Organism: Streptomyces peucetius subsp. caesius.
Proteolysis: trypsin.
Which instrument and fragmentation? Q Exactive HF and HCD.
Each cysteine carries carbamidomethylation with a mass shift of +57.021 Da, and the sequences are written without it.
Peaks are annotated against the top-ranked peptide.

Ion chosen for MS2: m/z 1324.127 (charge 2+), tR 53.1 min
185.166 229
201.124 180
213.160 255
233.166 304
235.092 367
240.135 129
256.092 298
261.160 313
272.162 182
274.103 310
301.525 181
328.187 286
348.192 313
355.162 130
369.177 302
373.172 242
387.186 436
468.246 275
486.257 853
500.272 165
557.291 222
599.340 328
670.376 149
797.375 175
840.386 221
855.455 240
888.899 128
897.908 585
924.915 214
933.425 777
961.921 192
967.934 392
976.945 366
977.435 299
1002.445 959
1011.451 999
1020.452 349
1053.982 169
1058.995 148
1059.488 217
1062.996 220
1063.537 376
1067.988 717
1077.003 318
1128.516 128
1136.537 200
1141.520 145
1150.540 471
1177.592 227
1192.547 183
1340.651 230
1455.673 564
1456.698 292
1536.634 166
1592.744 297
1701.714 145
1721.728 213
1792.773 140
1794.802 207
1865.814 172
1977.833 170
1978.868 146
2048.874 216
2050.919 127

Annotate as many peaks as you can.
235.092 (y2), 1192.547 (y11), 1721.728 (y15), 1792.773 (y16), 1977.833 (y18), 2048.874 (y19), 213.160 (b2), 328.187 (b3), 486.257 (b5), 599.340 (b6), 670.376 (b7), 855.455 (b9), 1063.537 (b11), 1177.592 (b12), 1340.651 (b13), 1455.673 (b14), 1592.744 (b15), 840.386 (b16^2), 1794.802 (b17), 897.908 (b17^2), 1865.814 (b18), 933.425 (b18^2), 976.945 (b19^2), 1020.452 (b20^2), 1077.003 (b21^2), 1150.540 (b22^2), 468.246 (b5-H2O), 888.899 (b17-H2O^2), 924.915 (b18-NH3^2), 967.934 (b19-H2O^2), 1011.451 (b20-H2O^2), 1067.988 (b21-H2O^2), 1141.520 (b22-H2O^2), 185.166 (a2), 201.124 (internal SL), 233.166 (internal LF-CO), 256.092 (internal DSA-H2O), 261.160 (internal LF), 272.162 (internal SAI), 274.103 (internal DSA), 348.192 (internal SLF), 387.186 (internal LDSA)

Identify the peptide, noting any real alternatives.
VLDSAIANAAHNYDHSDASSLFISE - 0.99

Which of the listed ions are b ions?
b2, b3, b5, b6, b7, b9, b11, b12, b13, b14, b15, b16, b17, b18, b19, b20, b21 and b22.

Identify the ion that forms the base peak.
The annotation at m/z 1011.451 is b20-H2O^2, which stands for the first 20 residues (VLDSAIANAAHNYDHSDASS), charge 2+ after loss of water.

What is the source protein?
Large ribosomal subunit protein uL22 (rplV, A0ABY6IHZ5), residues 50 to 74.